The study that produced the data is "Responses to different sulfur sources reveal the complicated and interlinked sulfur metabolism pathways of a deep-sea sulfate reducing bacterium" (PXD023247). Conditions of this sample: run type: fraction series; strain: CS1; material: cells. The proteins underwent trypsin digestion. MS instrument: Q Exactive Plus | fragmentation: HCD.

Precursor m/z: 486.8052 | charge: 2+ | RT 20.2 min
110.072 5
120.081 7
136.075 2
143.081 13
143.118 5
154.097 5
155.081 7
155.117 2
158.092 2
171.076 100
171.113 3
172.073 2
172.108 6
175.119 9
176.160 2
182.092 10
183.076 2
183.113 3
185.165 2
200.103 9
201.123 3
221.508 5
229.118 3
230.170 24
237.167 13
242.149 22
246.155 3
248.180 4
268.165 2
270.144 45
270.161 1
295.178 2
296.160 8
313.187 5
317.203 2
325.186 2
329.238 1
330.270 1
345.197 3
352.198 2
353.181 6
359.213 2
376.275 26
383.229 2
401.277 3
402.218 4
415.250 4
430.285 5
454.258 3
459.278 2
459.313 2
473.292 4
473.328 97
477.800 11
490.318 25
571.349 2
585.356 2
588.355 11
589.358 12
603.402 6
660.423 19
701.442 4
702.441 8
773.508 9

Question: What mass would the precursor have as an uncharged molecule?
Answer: From (m/z − 1.00728) × 2 we get 971.596 Da.

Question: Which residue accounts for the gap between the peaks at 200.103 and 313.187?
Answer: The distance between the peaks is 113.084, which fits the residue mass of leucine or isoleucine (L/I), 113.084.

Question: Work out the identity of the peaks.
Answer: 172.108 is a2, 182.092 is b2-H2O, 183.076 is b2-NH3, 200.103 is b2, 230.170 is cleaved tag, 242.149 is int. ALG, 295.178 is b3-H2O, 296.160 is b3-NH3, 313.187 is b3, 352.198 is b4-H2O, 353.181 is b4-NH3, 376.275 is y1, 473.292 is y2-NH3, 477.800 is precursor-H2O^2, 490.318 is y2, 603.402 is y3, 660.423 is y4, 773.508 is y5

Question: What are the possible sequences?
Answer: QALGLNK[TMT6plex]
Assignment confidence: almost certain

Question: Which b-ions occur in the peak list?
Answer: b2 and b3.

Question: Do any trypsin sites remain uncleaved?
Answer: No site was missed.

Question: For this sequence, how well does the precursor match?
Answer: The m/z calculates to 486.8056, so the error is -0.8 ppm.